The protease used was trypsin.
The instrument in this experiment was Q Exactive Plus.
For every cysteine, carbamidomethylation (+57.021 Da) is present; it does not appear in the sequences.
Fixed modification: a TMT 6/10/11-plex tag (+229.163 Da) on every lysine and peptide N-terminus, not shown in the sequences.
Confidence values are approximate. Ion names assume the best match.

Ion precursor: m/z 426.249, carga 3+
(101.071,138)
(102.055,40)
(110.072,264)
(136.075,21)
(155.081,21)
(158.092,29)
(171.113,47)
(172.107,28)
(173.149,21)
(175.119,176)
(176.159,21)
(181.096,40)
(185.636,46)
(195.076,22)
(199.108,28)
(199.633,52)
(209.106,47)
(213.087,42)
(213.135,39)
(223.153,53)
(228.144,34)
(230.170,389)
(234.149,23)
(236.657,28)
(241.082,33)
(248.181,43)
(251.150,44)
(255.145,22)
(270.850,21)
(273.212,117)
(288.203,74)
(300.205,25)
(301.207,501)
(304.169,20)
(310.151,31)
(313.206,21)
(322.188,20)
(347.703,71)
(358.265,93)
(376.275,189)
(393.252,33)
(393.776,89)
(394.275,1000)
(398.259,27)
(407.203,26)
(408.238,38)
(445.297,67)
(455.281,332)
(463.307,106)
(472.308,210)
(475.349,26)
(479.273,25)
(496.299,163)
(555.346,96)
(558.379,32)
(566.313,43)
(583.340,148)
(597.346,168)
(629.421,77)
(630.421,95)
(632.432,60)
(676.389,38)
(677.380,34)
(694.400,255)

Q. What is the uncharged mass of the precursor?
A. Neutral mass = 3 × (m/z − 1.00728) = 1275.725 Da.

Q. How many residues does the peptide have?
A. A total of 10 residues.

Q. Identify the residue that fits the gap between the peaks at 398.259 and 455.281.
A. The difference is 57.022, which corresponds to glycine (G), residue mass 57.021.

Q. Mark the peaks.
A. 175.119 y1 +R, 288.203 y2 +L, 213.135 y3++ +H, 496.299 y4 +A, 597.346 y5 +T, 694.400 y6 +P, 347.703 y6++, 301.207 b1 +A, 398.259 b2 +P, 455.281 b3 +G, 583.340 b4 +Q, 158.092 y1-NH3, 408.238 y3-NH3, 479.273 y4-NH3, 676.389 y6-H2O, 566.313 b4-NH3, 273.212 a1, 555.346 a4, 155.081 int PG, 171.113 int PT-CO, 181.096 int PT-H2O, 199.108 int PT, 223.153 int HL-CO, 251.150 int HL, 310.151 int TAH, 322.188 int AHL, 407.203 int PTAH, 101.071 immonium Q, 110.072 immonium H, 230.170 cleaved tag

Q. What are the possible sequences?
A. APGQPTAHLR [99%]

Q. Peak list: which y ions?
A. y1, y2, y3, y4, y5 and y6.

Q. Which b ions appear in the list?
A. b1, b2, b3 and b4.

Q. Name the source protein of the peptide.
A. ADAM metallopeptidase with thrombospondin type 1 motif 1 (ADAMTS1, A0A8P0SDQ1), residues 62 to 71 (other genes whose proteins hold it: 1).

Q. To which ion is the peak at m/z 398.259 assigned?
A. For m/z 398.259, the assignment is b2: the first 2 residues (AP), charge 1+.